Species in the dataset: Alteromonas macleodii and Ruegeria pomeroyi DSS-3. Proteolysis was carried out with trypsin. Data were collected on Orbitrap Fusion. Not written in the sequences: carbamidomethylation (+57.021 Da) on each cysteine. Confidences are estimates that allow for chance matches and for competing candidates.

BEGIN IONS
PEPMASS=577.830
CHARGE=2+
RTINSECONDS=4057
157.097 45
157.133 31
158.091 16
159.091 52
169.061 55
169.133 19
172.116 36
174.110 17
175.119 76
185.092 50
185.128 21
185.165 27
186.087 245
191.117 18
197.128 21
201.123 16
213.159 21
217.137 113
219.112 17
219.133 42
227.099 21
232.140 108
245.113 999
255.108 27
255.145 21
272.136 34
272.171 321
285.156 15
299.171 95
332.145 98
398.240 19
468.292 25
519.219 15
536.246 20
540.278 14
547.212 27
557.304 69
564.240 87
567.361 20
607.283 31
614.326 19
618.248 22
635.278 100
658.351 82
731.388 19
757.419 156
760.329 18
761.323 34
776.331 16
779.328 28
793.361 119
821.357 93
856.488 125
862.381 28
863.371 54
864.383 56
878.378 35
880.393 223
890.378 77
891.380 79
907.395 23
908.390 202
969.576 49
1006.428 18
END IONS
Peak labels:
ion	m/z
y(1) +R	175.119
y(2) +G	232.140
y(5) +PID	557.304
y(6) +T	658.351
y(7) +V	757.419
y(8) +V	856.488
y(9) +I	969.576
b(2) +GQ	186.087
b(3) +I	299.171
b(4) +V	398.240
y(5)-17	540.278
b(2)-17	169.061
a(2)	158.091
Possible identities: {"GQIVVTPIDGR": "confident"}
Modifications: none; Monoisotopic mass: 1153.6455 Da; Protein: PAS domain-containing protein (SPO3868, Q5LLQ4); Position in protein: 93-103; Order not shown by the fragments: G1-Q2, P7-D9
Probably mixed in: RDYEAWSPE (2+), giving y(2) 245.113, b(2) 272.136, y(3) 332.145, b(4) 564.240, b(5) 635.278, b(6) 821.357, b(7) 908.390